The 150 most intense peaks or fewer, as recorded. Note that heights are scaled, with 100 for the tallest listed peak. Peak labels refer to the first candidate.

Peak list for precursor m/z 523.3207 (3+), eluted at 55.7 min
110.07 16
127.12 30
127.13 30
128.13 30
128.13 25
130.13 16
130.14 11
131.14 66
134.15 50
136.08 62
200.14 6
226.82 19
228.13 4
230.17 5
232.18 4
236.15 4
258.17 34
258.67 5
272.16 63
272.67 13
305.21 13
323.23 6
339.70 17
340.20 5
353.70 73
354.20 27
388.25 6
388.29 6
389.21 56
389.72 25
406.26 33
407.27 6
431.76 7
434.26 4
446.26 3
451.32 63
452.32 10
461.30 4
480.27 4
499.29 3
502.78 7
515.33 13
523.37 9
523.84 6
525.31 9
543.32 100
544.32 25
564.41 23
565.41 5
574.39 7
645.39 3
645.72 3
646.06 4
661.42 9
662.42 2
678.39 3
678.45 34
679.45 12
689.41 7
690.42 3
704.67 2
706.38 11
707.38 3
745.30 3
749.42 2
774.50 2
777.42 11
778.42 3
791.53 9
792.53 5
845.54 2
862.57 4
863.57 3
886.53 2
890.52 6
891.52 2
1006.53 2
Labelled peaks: 451.32 y1 | 564.41 y2 | 678.45 y3 | 791.53 y4 | 862.57 y5 | 406.26 b1 | 543.32 b2 | 272.16 b2++ | 706.38 b3 | 353.70 b3++ | 777.42 b4 | 389.21 b4++ | 502.78 b6++ | 661.42 y3-NH3 | 774.50 y4-NH3 | 845.54 y5-NH3 | 525.31 b2-H2O | 515.33 a2 | 678.39 a3 | 749.42 a4 | 200.14 internal IN-CO | 228.13 internal IN | 110.07 immonium H | 136.08 immonium Y | 305.21 tag ion | 127.12 tag reporter | 127.13 tag reporter | 128.13 tag reporter | 128.13 tag reporter | 130.13 tag reporter | 130.14 tag reporter | 131.14 tag reporter | 134.15 tag reporter | 272.67 b2++ 13C | 354.20 b3++ 13C | 389.72 b4++ 13C | 407.27 b1 13C | 452.32 y1 13C | 544.32 b2 13C | 565.41 y2 13C | 662.42 y3-NH3 13C | 679.45 y3 13C | 707.38 b3 13C | 778.42 b4 13C | 792.53 y4 13C | 863.57 y5 13C
Plausible peptides:
* [TMTpro]-THYAINLK[TMTpro] | 99%
Chemical formula: C60[13C]14H120N14[15N]4O18
Theoretical neutral mass: 1566.9379 Da
Mass error: +1.5 ppm
Bond coverage: 7 of 7
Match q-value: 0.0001
Order not fixed by the main ion series: none

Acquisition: Digest: trypsin. Acquisition was done on Orbitrap Fusion Lumos.